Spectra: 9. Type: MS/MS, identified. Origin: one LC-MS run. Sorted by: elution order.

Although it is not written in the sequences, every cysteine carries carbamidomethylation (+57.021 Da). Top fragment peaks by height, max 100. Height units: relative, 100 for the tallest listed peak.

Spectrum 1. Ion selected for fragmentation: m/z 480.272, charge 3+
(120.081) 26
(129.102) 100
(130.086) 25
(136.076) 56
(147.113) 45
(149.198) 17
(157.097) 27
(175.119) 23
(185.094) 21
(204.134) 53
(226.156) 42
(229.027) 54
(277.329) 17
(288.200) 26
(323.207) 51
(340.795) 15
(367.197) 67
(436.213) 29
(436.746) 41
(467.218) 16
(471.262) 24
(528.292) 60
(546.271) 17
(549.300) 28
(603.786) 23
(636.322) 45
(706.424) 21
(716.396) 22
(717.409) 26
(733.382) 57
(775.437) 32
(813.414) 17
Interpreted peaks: 367.197 is y7++, 528.292 is y10++, 733.382 is y7, 323.207 is int(PKP), 636.322 is y6, 436.746 is b9-H2O++, 436.213 is y4, 549.300 is y5, 471.262 is y9-NH3++, 175.119 is y1, 706.424 is b7
Peptide: TGPKPPKPSLSSSR
Conf.: fairly confident
Runners-up: none
PTMs: none; Matched intensity: 40%; Backbone bonds with an ion: 6 of 13

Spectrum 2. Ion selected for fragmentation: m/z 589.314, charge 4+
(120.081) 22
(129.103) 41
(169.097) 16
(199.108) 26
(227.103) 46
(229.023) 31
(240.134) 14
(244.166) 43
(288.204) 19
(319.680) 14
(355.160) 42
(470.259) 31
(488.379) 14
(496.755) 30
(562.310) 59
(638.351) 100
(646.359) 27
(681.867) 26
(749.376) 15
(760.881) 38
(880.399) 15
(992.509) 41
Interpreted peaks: 638.351 is y6, 562.310 is b10++, 227.103 is int(EP), 244.166 is y2, 355.160 is int(PEQ), 992.509 is y9, 129.103 is y1-H2O, 470.259 is y4, 496.755 is y9++, 646.359 is b12++, 681.867 is b13++, 199.108 is int(EP-CO), 169.097 is int(PA), 749.376 is y7-NH3, 240.134 is int(PAA), 319.680 is y6++
Peptide: KTKPQQPVSEPAAPEQPAPEPK
Conf.: fairly confident
Runners-up: none
PTMs: none; Matched intensity: 80%; Backbone bonds with an ion: 6 of 21

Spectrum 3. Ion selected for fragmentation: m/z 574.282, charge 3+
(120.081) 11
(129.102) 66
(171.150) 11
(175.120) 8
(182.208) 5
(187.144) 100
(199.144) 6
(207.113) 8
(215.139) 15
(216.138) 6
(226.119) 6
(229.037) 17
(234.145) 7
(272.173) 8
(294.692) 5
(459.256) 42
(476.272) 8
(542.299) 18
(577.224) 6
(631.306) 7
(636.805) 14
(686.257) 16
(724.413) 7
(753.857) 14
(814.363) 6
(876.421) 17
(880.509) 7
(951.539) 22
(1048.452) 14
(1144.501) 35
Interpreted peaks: 187.144 is a2, 129.102 is y1-H2O, 459.256 is y4, 1144.501 is y11, 215.139 is b2, 636.805 is y12++, 753.857 is y14++, 120.081 is F immonium, 631.306 is y6, 234.145 is y2, 226.119 is int(PQ)
Peptide: TLSFKPCGAQGDPQSK
Conf.: fairly confident
Runners-up: none
PTMs: only the fixed ones; Matched intensity: 62%; Backbone bonds with an ion: 6 of 15

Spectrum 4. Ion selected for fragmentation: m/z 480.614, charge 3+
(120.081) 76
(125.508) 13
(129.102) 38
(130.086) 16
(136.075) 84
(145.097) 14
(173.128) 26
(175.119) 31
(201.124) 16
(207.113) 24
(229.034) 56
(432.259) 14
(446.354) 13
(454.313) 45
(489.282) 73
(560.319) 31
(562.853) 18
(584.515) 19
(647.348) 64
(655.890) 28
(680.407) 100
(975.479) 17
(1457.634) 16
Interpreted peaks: 680.407 is b6, 120.081 is b2-NH3++, 489.282 is y5, 647.348 is y7, 454.313 is b4, 560.319 is y6, 175.119 is y1, 173.128 is int(LS-CO), 201.124 is int(LS), 432.259 is y4
Peptide: RVVVPELSAGVASR
Conf.: confident
Runners-up: none
PTMs: none; Matched intensity: 57%; Backbone bonds with an ion: 7 of 13

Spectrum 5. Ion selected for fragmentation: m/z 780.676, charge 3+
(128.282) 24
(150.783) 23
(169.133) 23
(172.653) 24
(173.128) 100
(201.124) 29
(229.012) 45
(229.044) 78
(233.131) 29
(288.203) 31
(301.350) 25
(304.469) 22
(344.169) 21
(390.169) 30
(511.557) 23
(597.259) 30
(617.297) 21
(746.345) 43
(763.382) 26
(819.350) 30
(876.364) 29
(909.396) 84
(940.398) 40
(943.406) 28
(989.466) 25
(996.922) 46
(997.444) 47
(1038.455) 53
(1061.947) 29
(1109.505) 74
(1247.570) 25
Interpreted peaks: 173.128 is a2, 909.396 is y7, 1109.505 is y9, 996.922 is y16++, 746.345 is y6, 940.398 is y15++, 390.169 is int(M[Oxidation]LE), 1061.947 is y17-NH3++, 201.124 is b2, 617.297 is y5
Peptide: SLM[Oxidation]LENTECHSIYEESPER
Conf.: fairly confident
Runners-up: none
PTMs: oxidation on M3; Matched intensity: 43%; Backbone bonds with an ion: 7 of 18

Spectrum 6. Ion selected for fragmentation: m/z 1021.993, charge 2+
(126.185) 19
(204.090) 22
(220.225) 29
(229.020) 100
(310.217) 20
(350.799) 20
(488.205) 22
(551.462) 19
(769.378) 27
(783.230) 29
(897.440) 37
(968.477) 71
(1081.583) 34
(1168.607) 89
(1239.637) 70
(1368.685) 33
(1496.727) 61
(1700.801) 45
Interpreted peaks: 1168.607 is y11, 968.477 is y9, 1239.637 is y12, 1496.727 is y14, 1700.801 is y16, 897.440 is y8, 1081.583 is y10, 1368.685 is y13, 769.378 is y7
Peptide: GDAVGFQEASLAQYSATTAR
Conf.: fairly confident
Runners-up: none
PTMs: none; Matched intensity: 63%; Backbone bonds with an ion: 9 of 19

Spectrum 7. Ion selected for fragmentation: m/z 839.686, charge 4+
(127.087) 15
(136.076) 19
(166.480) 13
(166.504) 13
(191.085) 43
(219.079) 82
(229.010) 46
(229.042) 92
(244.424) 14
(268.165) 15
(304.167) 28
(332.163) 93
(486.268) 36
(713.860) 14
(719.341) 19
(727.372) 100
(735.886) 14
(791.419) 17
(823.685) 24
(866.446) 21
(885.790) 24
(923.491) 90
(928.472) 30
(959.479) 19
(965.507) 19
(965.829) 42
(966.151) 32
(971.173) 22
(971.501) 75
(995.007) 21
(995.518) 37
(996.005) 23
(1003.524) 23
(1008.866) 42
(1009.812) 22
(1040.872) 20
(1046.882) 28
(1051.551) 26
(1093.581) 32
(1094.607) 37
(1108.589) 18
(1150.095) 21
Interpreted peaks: 727.372 is y8, 332.163 is b3, 923.491 is y10, 219.079 is b2, 191.085 is a2, 1008.866 is b30+++, 486.268 is y5, 1093.581 is y12, 928.472 is b27+++, 304.167 is a3, 823.685 is parent-CH4SO++++, 971.173 is y29+++, 268.165 is b3-CH4SO
Peptide: M[Oxidation]ALLQEFASRPLGAAPQAEHQGLPVPGSPGGQK
Conf.: fairly confident
Runners-up: none
PTMs: oxidation on M1; Matched intensity: 45%; Backbone bonds with an ion: 9 of 32

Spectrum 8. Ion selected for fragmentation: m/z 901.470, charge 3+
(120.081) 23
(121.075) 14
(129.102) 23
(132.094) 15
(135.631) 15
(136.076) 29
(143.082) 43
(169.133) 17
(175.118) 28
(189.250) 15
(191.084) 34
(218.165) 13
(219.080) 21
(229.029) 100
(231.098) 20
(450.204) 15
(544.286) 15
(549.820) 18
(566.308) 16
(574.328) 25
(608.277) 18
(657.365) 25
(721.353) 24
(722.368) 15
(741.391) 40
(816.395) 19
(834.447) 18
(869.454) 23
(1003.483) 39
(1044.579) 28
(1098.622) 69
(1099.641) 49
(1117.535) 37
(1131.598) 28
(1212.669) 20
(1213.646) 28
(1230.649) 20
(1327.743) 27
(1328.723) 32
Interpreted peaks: 1098.622 is y10, 741.391 is b6, 1003.483 is b8, 1117.535 is b9, 175.118 is y1, 574.328 is y5, 120.081 is F immonium, 1212.669 is y11, 549.820 is y10++
Peptide: NREEVIFDNLM[Oxidation]LNPVSQLSQAIR
Conf.: fairly confident
Runners-up: none
PTMs: oxidation on M11; Matched intensity: 28%; Backbone bonds with an ion: 7 of 22

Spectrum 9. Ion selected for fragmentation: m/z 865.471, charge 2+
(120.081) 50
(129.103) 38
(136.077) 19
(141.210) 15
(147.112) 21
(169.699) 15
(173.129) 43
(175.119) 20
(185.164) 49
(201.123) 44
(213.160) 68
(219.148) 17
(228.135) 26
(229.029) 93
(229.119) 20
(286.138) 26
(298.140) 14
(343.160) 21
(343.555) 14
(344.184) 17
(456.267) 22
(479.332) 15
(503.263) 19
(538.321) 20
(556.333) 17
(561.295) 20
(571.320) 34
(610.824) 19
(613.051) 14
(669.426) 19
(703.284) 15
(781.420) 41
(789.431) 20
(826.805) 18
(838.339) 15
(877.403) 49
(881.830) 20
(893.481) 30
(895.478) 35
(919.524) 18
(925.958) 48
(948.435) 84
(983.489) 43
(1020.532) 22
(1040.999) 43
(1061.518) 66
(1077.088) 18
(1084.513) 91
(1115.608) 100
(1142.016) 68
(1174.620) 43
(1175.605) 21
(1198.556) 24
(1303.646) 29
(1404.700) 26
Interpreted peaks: 948.435 is y8, 213.160 is b2, 1061.518 is y9, 877.403 is y7, 185.164 is a2, 1174.620 is y10, 129.103 is y1-H2O, 1303.646 is y11, 1404.700 is y12, 147.112 is y1, 538.321 is b5-H2O, 561.295 is y4, 669.426 is b6, 556.333 is b5
Peptide: VLLTELLASNDEWVK
Conf.: confident
Runners-up: none
PTMs: none; Matched intensity: 30%; Backbone bonds with an ion: 9 of 14

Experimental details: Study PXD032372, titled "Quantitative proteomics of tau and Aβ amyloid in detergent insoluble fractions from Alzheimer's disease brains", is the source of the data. Species sampled: Homo sapiens. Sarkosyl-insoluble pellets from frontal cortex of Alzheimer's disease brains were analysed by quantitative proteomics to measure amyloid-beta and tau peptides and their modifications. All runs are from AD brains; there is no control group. Recorded for this sample: material: frontal cortex; clinical group: Alzheimer's disease. Proteolysis: trypsin. MS/MS on Orbitrap Eclipse, fragmentation by HCD.